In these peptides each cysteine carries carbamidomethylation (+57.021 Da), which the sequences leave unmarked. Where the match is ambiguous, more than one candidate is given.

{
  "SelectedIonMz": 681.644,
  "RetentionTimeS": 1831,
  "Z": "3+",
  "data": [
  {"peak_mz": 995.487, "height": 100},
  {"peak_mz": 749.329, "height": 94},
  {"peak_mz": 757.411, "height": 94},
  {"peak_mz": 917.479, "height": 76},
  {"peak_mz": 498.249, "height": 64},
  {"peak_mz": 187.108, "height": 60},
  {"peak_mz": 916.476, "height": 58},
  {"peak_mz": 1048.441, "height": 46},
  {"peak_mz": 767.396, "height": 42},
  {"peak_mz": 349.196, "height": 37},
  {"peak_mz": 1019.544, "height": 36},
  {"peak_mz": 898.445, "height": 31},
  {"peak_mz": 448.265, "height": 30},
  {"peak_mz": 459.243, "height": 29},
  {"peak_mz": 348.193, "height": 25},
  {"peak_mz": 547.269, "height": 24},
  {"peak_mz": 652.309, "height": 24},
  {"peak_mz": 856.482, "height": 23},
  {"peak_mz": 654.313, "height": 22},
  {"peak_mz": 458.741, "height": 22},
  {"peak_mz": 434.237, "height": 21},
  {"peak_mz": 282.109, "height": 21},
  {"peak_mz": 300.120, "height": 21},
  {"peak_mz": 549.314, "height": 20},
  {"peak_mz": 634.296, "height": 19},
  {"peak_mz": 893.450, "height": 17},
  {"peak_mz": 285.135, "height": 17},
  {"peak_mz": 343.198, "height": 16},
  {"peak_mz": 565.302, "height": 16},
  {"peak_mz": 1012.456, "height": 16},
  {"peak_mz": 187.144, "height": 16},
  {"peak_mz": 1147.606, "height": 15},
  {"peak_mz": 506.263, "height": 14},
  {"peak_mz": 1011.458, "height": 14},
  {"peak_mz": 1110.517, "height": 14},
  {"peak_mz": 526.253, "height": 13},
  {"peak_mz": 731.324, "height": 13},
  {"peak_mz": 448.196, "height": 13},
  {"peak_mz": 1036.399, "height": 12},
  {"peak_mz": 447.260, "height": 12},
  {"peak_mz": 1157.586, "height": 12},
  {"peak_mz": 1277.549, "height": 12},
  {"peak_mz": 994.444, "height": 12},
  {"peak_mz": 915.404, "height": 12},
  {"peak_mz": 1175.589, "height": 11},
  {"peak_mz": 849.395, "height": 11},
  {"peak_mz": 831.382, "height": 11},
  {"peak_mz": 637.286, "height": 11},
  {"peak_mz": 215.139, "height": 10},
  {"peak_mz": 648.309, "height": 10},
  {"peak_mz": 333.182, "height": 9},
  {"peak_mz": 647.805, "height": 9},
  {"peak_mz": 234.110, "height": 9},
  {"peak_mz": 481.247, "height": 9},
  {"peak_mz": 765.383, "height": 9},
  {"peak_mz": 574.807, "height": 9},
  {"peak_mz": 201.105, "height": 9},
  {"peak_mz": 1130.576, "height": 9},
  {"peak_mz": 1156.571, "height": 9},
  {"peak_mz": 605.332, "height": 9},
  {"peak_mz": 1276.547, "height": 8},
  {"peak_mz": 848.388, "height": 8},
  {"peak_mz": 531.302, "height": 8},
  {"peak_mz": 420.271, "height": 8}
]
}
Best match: HFYVSDPSDPMIQSYEK
Confidence: 0.99
Molecular formula: C92H131N21O30S
Calculated mass: 2041.9091 Da
Bond coverage: 11 of 16
Taxon: Ferrimicrobium acidiphilum
Interpreted peaks: SDP-H2O internal 282.109; b2 285.135; SDP internal 300.120; b3 448.196; y8²⁺ 498.249; y4 526.253; b4 547.269; b5 634.296; y5-NH3 637.286; y11²⁺ 647.805; y11²⁺+i 648.309; y5 654.313; b6-H2O 731.324; b6 749.329; y6 767.396; y7 898.445; b8-H2O 915.404; y8 995.487; b9 1048.441; y9 1110.517; b11 1276.547; b11+i 1277.549

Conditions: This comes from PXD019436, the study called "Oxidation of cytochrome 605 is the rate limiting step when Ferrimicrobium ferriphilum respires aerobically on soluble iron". Sample: Ferrimicrobium acidiphilum DSM 19497. Sample conditions: strain: DSM 19497; material: cells. Digest: trypsin. Data were collected with HCD fragmentation on Orbitrap Fusion.